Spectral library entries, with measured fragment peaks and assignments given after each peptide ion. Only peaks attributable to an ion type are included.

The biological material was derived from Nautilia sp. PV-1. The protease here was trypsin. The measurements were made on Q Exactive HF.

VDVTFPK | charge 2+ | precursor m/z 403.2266
120.0808/463 = imm(F)
129.1023/469 = y1-H2O
130.0861/177 = y1-NH3
147.1125/275 = y1
187.1074/214 = a2
215.1024/229 = b2
226.1546/86 = y2-H2O
244.1652/999 = y2
298.1393/194 = internal DVT-H2O
316.1505/67 = internal DVT
391.2331/207 = y3
492.2804/151 = y4
591.3487/189 = y5
706.3763/438 = y6
Estimated probability: 99%

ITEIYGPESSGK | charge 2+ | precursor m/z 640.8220
102.0553/34 = imm(E)
129.1020/11 = y1-H2O
136.0754/95 = imm(Y)
147.1124/11 = y1
186.1236/11 = y2-H2O
187.1438/299 = a2
197.1281/497 = b2-H2O
203.1023/62 = internal TE-CO
204.1341/40 = y2
213.0869/50 = internal TE-H2O
215.1388/331 = b2
221.0916/12 = internal YG
225.1227/15 = internal EI-H2O
227.1019/52 = internal PE
231.0971/178 = internal TE
243.1336/38 = internal EI
249.1592/16 = internal IY-CO
277.1541/26 = internal IY
284.1237/39 = internal GPE
291.1654/90 = y3
296.1246/12 = internal PES-H2O
302.6495/15 = y6²⁺
314.1339/15 = internal PES
316.1857/12 = a3
326.1704/534 = b3-H2O
344.1808/352 = b3
360.1886/12 = y4-H2O
371.1546/10 = internal GPES
378.1981/177 = y4
412.6920/32 = y8²⁺
429.2684/56 = a4
439.2546/11 = b4-H2O
447.1870/40 = internal YGPE
457.2639/39 = b4
458.1890/13 = internal PESSG
489.2316/34 = y5-H2O
507.2436/56 = y5
586.2813/15 = y6-H2O
604.2926/313 = y6
643.3030/57 = y7-H2O
661.3135/812 = y7
806.3669/48 = y8-H2O
824.3766/999 = y8
937.4592/329 = y9
1048.4913/76 = y10-H2O
1066.5032/334 = y10
1149.5391/12 = y11-H2O
1167.5519/146 = y11
Estimated probability: 99%